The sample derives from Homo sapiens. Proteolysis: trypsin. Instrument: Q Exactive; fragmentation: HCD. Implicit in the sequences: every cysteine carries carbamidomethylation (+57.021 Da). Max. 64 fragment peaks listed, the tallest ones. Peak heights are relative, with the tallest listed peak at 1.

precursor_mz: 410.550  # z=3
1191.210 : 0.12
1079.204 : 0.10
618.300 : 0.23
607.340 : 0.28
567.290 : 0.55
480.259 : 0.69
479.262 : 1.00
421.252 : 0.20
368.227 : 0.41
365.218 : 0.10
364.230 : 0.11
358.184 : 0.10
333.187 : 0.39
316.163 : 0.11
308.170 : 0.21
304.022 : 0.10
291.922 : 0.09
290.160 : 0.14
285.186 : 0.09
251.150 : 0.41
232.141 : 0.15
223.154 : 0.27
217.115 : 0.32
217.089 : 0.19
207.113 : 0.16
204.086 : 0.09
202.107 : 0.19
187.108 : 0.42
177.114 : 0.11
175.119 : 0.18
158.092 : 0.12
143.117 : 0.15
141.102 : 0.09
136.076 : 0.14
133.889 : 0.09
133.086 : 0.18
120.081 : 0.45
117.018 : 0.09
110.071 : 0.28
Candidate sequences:
* HLLDPSSFTGR (99%)
PTMs: none | Theoretical neutral mass: 1228.6200 Da | Share of listed intensity explained: 52% | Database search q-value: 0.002 | Protein: Adenylosuccinate lyase (ADSL, P30566) | Position in protein: 442-452 | Organism: Homo sapiens | Order taken from the database: H1-L2, P5-S6
Ion assignments: {"immonium H": 110.071, "immonium F": 120.081, "y(1)-NH3+": 158.092, "y(1)+": 175.119, "a(2)+": 223.154, "y(2)+": 232.141, "b(2)+": 251.150, "y(3)-NH3+": 316.163, "y(3)+": 333.187, "b(3)+": 364.230, "b(4)+": 479.262, "y(4)+": 480.259, "y(5)+": 567.290}